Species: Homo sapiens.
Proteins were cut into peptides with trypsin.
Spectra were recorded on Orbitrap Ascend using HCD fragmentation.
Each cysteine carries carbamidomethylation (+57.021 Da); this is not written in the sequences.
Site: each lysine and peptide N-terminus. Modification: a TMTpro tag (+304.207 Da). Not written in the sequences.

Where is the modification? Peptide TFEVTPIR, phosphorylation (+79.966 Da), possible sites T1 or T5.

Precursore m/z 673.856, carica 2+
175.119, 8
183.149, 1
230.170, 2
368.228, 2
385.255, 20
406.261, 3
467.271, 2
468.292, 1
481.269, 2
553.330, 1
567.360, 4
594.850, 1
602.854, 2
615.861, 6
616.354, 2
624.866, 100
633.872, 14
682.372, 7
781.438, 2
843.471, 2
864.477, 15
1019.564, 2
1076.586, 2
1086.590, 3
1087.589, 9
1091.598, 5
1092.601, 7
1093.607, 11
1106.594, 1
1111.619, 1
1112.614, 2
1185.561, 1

The modification is located at T5, i.e. TFEVT(ph)PIR. Putting the modification on T5 matches b1 at 406.261, b3 at 682.372 and b4 at 781.438; putting it on T1 does not.

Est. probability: 99%
Assigned peaks:
624.866: precursor-H3PO4²⁺
385.255: y3
864.477: b5-H3PO4
175.119: y1
682.372: b3
567.360: y5-H3PO4
406.261: b1
368.228: y3-NH3
781.438: b4
843.471: y7-H3PO4
553.330: b2
468.292: y4-H3PO4